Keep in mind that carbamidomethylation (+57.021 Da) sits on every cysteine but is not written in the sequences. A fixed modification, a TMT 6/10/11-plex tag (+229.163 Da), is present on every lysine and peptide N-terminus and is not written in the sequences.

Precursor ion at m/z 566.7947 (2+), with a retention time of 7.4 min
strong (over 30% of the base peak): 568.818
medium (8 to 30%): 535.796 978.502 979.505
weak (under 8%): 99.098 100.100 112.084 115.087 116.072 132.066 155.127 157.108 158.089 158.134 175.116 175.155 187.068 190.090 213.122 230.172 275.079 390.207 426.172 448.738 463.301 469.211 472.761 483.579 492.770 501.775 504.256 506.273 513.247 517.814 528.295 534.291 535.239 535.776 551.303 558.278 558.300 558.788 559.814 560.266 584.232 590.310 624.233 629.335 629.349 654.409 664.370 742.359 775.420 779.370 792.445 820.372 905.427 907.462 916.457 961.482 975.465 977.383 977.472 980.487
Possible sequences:
1. NVADNSGAR - 30%
Neutral mass: 1131.575 Da
Ions assigned: 157.108 y1-H2O, 175.116 y1, 230.172 whole tag, 390.207 y4, 504.256 y5, 558.278 precursor-NH3++, 629.349 b4

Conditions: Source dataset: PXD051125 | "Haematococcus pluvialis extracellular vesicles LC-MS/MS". Conditions of this sample: organism: Haematococcus pluvialis; material: extracellular vesicles from culture medium; treatment: high light (350 µmol/m2/s) and sodium acetate (45 mM) stress; extract: exosome protein extraction kit, tryptic peptides; method: TMT labelling, HPLC fractionation, LC-MS/MS. The digest was prepared with trypsin.